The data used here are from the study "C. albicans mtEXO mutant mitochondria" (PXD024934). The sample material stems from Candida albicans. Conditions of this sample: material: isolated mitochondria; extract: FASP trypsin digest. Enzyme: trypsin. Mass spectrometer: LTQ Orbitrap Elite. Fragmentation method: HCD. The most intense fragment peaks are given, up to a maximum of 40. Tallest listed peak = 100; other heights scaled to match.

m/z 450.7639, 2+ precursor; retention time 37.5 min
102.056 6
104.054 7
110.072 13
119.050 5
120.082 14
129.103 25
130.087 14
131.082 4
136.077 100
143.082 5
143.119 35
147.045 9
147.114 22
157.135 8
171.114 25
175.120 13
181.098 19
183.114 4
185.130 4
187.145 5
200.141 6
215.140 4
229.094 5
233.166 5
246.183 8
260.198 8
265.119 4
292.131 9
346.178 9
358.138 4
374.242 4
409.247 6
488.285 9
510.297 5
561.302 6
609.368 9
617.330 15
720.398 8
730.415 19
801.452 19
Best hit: VALENNLK, 99%
Chemical formula: C39H69N11O13; Mass error: +6.2 ppm; Backbone bonds with an ion: 7 of 7; Species: Candida albicans
Interpreted peaks: 102.06 -> Imm-E; 129.10 -> y(1)-H2O; 130.09 -> y(1)-NH3; 143.12 -> a(2); 147.11 -> y(1); 171.11 -> b(2); 260.20 -> y(2); 358.14 -> internal ENN; 374.24 -> y(3); 488.29 -> y(4); 617.33 -> y(5); 730.42 -> y(6); 801.45 -> y(7)